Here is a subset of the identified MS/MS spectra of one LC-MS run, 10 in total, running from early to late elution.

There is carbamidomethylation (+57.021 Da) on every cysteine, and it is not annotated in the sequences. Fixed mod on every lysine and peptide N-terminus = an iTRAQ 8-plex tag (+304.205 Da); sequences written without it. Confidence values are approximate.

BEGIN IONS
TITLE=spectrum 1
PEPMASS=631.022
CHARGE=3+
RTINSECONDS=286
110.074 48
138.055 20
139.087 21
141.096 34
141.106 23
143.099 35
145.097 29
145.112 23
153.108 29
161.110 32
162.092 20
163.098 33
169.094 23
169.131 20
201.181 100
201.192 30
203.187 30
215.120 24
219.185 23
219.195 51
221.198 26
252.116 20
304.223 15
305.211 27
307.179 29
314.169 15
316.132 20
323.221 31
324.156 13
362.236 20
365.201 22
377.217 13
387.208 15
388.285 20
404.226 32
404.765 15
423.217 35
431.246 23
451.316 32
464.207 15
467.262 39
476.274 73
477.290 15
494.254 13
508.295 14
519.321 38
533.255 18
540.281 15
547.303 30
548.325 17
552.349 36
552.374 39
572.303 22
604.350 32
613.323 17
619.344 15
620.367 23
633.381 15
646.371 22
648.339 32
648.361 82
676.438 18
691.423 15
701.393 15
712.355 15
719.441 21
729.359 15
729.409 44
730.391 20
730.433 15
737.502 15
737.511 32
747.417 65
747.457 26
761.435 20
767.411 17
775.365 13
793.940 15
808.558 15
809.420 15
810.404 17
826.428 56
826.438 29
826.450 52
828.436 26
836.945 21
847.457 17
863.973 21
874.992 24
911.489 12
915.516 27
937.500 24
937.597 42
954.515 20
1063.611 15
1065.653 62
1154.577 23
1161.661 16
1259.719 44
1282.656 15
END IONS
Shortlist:
* KAEQPPVEATGR, 90%
Mods: only the fixed ones | Calculated mass: 1890.0784 Da | Cleavages seen: 6 of 11 | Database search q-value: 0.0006
Fragment matches: 305.21 [tag ion]; 365.20 [y7(2+)]; 404.23 [y4]; 712.36 [y7-17]; 737.51 [b1]; 808.56 [b2]; 809.42 [y8-17]; 826.44 [y8]; 937.60 [b3]; 954.52 [y9]; 1065.65 [b4]; 1154.58 [y11]

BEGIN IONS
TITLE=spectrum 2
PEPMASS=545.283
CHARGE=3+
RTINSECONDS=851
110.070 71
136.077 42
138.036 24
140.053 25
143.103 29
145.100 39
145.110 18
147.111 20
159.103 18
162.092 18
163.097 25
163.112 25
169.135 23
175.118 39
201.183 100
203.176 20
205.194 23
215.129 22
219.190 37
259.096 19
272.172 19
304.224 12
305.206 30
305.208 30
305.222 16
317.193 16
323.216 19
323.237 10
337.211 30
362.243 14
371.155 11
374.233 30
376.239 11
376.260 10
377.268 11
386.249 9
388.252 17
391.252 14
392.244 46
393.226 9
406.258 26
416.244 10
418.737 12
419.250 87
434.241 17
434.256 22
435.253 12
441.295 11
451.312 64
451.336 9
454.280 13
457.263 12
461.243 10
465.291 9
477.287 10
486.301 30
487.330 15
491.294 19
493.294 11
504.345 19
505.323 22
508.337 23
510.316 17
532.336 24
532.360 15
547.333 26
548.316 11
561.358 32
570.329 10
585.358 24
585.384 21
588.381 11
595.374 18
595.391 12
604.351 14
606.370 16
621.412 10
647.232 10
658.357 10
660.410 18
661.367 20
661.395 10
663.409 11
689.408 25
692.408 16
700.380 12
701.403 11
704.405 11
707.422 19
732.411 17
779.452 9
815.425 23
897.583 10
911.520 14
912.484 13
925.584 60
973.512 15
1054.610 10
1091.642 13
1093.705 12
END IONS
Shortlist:
* NIEAYQCK, 90%
Mods: only the fixed ones | Calculated mass: 1632.8755 Da | Cleavages seen: 5 of 7 | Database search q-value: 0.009
Fragment matches: 136.08 [immonium Y]; 305.21 [tag ion]; 391.25 [a1]; 419.25 [b1]; 451.31 [y1]; 504.35 [a2]; 532.34 [b2]; 661.37 [b3]; 732.41 [b4]; 973.51 [y5]

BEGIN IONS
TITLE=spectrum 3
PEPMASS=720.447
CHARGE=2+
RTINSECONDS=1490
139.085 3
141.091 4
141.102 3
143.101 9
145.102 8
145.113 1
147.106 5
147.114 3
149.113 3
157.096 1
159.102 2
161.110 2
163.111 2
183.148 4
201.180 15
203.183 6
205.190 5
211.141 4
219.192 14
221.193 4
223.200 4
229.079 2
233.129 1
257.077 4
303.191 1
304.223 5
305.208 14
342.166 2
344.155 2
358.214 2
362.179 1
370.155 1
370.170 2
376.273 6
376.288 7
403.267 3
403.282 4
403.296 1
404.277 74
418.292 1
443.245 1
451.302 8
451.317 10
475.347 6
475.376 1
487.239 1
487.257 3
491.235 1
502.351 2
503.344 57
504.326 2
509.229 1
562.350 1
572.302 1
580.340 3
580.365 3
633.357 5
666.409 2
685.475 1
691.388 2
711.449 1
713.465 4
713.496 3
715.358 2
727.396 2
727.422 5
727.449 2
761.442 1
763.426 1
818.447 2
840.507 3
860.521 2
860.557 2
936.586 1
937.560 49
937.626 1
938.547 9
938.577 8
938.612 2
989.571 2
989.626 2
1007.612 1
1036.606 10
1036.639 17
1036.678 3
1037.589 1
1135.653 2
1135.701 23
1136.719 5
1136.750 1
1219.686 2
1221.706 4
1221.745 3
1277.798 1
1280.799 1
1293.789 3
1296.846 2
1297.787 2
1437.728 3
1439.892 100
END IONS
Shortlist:
* VVPLFEK, 99%
Mods: only the fixed ones | Calculated mass: 1438.9009 Da | Cleavages seen: 6 of 6 | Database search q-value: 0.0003
Fragment matches: 358.21 [PLF internal]; 376.29 [a1]; 404.28 [b1]; 451.32 [y1]; 475.35 [a2]; 487.26 [PLFE internal]; 503.34 [b2]; 562.35 [y2-18]; 580.37 [y2]; 711.45 [prec-18(2+)]; 713.50 [b4]; 727.42 [y3]; 840.51 [y4]; 860.56 [b5]; 937.56 [y5]; 1036.64 [y6]

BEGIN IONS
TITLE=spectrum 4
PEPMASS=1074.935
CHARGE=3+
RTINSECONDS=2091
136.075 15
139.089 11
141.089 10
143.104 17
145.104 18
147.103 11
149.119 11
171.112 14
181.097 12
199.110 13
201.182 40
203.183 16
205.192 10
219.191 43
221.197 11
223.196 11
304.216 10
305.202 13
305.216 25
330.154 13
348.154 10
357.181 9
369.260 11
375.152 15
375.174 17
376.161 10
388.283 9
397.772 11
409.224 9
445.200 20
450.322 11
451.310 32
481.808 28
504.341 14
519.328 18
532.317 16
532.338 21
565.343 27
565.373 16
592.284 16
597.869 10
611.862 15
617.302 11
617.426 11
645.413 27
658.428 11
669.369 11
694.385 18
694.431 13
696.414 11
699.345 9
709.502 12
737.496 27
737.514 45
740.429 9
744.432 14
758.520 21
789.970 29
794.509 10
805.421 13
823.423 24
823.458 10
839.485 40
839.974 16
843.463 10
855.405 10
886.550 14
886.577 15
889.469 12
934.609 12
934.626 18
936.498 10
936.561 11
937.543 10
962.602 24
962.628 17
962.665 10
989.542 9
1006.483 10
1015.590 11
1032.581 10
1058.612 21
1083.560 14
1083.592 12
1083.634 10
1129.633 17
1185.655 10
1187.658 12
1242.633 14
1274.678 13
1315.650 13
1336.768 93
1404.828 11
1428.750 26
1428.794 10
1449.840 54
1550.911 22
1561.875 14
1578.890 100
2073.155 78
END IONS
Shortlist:
* KGPAPYNLEVPTYTFLEENK, 99%
Mods: only the fixed ones | Calculated mass: 3221.7740 Da | Cleavages seen: 11 of 19 | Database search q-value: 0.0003
Fragment matches: 136.08 [immonium Y]; 369.26 [b1(2+)]; 397.77 [b2(2+)]; 451.31 [y1]; 481.81 [b4(2+)]; 611.86 [b6(2+)]; 709.50 [a1]; 737.51 [b1]; 789.97 [b9(2+)]; 805.42 [y4-18]; 823.46 [y4]; 839.49 [b10(2+)]; 934.63 [a4]; 962.63 [b4]; 1083.59 [y6]; 1336.77 [b7]; 1449.84 [b8]; 1550.91 [a9]; 1561.88 [b9-17]; 1578.89 [b9]

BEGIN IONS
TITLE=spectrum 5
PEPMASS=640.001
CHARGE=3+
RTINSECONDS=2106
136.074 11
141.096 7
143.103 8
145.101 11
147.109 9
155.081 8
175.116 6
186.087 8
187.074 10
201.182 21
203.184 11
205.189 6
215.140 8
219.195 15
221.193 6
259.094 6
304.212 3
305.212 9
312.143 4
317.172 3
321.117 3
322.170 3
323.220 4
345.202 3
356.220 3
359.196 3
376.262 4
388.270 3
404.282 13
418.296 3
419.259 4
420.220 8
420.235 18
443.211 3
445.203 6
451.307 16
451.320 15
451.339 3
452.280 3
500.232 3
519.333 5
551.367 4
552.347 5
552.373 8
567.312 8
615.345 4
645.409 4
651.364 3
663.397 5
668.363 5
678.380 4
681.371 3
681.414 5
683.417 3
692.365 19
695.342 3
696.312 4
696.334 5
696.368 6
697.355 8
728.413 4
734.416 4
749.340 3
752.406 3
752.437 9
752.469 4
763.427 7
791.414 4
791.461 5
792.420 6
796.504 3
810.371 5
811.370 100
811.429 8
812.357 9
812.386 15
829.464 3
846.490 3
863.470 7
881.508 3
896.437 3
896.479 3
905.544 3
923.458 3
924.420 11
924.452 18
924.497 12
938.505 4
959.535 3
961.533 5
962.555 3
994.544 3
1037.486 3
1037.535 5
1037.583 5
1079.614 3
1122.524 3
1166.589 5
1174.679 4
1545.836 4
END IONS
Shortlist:
* DFEDILEAETK, 99%
Mods: only the fixed ones | Calculated mass: 1917.0192 Da | Cleavages seen: 9 of 10 | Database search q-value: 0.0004
Fragment matches: 305.21 [tag ion]; 420.24 [b1]; 443.21 [LEAE internal]; 451.32 [y1]; 552.37 [y2]; 567.31 [b2]; 663.40 [y3-18]; 668.36 [a3]; 681.41 [y3]; 752.44 [y4]; 811.37 [b4]; 863.47 [y5-18]; 924.45 [b5]; 1037.54 [b6]; 1166.59 [b7]

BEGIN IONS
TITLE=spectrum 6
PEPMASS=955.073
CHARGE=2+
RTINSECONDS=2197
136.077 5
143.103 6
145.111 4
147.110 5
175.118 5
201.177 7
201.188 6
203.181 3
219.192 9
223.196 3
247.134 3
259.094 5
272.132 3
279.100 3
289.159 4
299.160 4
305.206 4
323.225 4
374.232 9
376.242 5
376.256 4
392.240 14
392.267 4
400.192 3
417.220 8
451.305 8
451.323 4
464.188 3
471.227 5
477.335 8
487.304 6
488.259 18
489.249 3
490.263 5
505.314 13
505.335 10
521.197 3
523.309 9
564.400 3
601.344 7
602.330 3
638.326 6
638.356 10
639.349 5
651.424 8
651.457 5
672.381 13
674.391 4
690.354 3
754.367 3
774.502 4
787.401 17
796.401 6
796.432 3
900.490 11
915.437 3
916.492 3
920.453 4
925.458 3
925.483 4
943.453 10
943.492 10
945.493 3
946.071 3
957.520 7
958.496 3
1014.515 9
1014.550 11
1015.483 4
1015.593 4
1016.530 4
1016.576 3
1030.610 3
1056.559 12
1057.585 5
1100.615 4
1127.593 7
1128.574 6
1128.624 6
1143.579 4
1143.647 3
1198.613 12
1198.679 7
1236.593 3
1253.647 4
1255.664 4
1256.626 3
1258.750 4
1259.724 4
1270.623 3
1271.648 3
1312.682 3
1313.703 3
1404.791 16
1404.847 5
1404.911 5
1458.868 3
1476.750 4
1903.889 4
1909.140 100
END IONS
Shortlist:
* SIPSIVELDSLK, 90%
Mods: only the fixed ones | Calculated mass: 1908.1393 Da | Cleavages seen: 6 of 11 | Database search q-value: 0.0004
Fragment matches: 392.24 [b1]; 451.32 [y1]; 477.34 [a2]; 505.34 [b2]; 564.40 [y2]; 651.42 [y3]; 946.07 [prec-18(2+)]; 1030.61 [b7]; 1404.85 [y10]; 1909.14 [prec]

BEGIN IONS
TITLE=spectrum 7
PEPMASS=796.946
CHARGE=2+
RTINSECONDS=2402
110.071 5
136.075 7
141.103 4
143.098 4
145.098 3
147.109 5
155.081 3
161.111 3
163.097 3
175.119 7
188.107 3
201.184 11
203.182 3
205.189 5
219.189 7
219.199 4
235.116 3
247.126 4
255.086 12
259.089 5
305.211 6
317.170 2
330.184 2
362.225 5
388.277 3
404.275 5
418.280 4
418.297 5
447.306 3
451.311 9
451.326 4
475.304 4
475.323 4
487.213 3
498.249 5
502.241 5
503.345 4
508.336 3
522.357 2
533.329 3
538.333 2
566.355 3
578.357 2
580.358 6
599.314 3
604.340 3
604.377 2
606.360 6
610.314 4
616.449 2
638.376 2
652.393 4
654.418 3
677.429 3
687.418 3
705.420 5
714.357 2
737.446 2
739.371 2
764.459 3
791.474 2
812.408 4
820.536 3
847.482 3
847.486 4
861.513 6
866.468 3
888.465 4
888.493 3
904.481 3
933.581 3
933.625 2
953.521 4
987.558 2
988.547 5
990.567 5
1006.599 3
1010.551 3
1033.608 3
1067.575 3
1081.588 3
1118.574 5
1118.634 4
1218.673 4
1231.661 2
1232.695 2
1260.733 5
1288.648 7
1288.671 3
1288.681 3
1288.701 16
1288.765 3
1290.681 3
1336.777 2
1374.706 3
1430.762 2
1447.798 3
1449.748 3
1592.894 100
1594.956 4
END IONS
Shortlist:
* GLMVGVELVTDR, 90%
Mods: only the fixed ones | Calculated mass: 1591.8910 Da | Cleavages seen: 7 of 11 | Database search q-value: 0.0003
Fragment matches: 175.12 [y1]; 305.21 [tag ion]; 475.32 [b2]; 578.36 [a3]; 606.36 [b3]; 677.43 [a4]; 687.42 [b4-18]; 705.42 [b4]; 861.51 [b6]; 888.47 [y8]; 987.56 [y9]; 990.57 [b7]; 1118.57 [y10]; 1231.66 [y11]; 1592.89 [prec]

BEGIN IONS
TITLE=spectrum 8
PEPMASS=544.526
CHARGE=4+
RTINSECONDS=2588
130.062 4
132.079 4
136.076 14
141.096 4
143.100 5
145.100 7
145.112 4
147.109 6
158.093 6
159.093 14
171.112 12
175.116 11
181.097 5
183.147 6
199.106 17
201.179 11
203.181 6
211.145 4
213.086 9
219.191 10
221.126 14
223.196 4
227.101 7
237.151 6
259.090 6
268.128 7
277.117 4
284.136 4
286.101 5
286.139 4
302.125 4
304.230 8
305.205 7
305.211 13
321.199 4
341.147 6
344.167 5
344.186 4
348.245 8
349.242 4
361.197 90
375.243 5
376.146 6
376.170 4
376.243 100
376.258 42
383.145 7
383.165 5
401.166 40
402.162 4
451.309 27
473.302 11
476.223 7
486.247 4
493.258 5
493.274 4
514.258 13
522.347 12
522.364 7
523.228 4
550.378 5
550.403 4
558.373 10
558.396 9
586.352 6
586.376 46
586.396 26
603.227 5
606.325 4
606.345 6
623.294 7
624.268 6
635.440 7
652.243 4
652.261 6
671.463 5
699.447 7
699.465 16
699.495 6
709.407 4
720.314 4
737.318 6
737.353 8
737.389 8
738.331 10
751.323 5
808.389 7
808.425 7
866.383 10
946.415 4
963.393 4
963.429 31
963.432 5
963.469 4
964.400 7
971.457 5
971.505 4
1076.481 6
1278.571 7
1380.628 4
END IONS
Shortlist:
* APILPTSDLPENFDWR, 99%
Mods: only the fixed ones | Calculated mass: 2174.1315 Da | Cleavages seen: 11 of 15 | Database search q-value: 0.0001
Fragment matches: 158.09 [y1-17]; 159.09 [immonium W]; 175.12 [y1]; 268.13 [PTS-18 internal]; 286.14 [PTS internal]; 305.21 [tag ion]; 341.15 [PEN internal]; 344.17 [y2-17]; 361.20 [y2]; 376.24 [b1]; 401.17 [PTSD internal]; 473.30 [b2]; 476.22 [y3]; 558.40 [a3]; 586.40 [b3]; 623.29 [y4]; 699.47 [b4]; 720.31 [y5-17]; 866.38 [y6]; 946.42 [y7-17]; 963.43 [y7]; 1278.57 [y10]

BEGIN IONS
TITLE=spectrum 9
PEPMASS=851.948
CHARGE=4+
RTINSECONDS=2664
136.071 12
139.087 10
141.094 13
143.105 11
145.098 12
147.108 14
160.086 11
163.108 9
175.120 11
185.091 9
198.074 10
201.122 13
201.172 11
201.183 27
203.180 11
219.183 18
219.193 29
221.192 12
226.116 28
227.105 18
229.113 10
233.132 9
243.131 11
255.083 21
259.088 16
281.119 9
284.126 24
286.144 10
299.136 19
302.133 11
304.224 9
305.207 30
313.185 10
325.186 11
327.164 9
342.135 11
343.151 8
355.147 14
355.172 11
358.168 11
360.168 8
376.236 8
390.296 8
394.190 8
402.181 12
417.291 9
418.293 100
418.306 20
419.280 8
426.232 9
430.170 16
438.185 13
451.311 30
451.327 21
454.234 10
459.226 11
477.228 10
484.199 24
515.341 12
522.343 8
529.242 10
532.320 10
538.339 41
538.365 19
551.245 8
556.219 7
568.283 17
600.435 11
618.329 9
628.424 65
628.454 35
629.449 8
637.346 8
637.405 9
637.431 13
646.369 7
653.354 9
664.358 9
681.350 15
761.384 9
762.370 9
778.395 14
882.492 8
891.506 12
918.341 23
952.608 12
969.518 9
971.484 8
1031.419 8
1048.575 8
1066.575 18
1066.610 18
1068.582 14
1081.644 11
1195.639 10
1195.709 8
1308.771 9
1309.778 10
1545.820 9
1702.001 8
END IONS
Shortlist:
* LPLPQVENLPEGAESTMDIPSNMVSK, 90%
Mods: only the fixed ones | Calculated mass: 3403.7829 Da | Cleavages seen: 13 of 25 | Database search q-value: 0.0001
Fragment matches: 305.21 [tag ion]; 325.19 [PQV internal]; 390.30 [a1]; 418.29 [b1]; 430.17 [PSNM internal]; 451.31 [y1]; 484.20 [PEGAE internal]; 515.34 [b2]; 529.24 [PSNMV internal]; 538.34 [y2]; 600.44 [a3]; 628.42 [b3]; 637.41 [y3]; 664.36 [PLPQVE internal]; 681.35 [PQVENL internal]; 882.49 [y5]; 952.61 [b6]; 969.52 [y6]; 1048.58 [y7-18]; 1066.58 [y7]; 1081.64 [b7]; 1195.71 [b8]; 1308.77 [b9]; 1309.78 [b9 13C]

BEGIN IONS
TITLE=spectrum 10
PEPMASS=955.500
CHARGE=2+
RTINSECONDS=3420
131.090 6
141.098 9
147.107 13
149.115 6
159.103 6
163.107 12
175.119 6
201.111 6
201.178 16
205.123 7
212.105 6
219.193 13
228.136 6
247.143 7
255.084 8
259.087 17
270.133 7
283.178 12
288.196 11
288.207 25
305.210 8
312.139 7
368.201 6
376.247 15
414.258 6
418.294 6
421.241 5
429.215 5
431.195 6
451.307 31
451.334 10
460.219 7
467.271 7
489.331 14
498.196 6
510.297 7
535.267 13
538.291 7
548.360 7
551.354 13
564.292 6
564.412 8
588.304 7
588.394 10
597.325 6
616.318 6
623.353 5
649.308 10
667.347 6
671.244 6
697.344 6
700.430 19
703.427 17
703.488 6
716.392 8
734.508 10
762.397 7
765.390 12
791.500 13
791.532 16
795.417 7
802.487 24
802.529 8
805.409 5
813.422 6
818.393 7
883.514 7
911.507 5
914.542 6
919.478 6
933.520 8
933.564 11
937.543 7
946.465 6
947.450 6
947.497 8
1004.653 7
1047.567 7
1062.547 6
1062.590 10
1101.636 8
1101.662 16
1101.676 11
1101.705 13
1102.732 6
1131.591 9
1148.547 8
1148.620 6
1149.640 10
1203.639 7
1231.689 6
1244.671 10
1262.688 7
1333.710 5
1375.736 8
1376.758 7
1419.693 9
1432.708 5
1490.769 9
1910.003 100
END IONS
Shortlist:
* DDNISFVDLLADLR, 90%
Mods: only the fixed ones | Calculated mass: 1909.0100 Da | Cleavages seen: 8 of 13 | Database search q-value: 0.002
Fragment matches: 175.12 [y1]; 288.21 [y2]; 305.21 [tag ion]; 535.27 [b2]; 649.31 [b3]; 700.43 [y6]; 762.40 [b4]; 914.54 [y8]; 1131.59 [y10-17]; 1148.62 [y10]; 1244.67 [y11-17]; 1375.74 [y12]; 1490.77 [y13]
Looks chimeric with: ALVDVMESLSDDADPGGVGGLIK (3+), giving 489.33 [b2]; 703.43 [b4]; 734.51 [y4]; 791.53 [y5]; 1262.69 [b9]

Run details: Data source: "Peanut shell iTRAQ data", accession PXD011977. Origin (species): Arachis hypogaea. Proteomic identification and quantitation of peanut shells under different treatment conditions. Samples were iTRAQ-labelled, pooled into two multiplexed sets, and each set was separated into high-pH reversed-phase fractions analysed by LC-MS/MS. The sample: run type: fraction series; material: shell; extract: high-pH reversed-phase peptide fraction; itraq channels: mixed treatment conditions. The proteins underwent trypsin digestion. The mass spectrometer was TripleTOF 5600.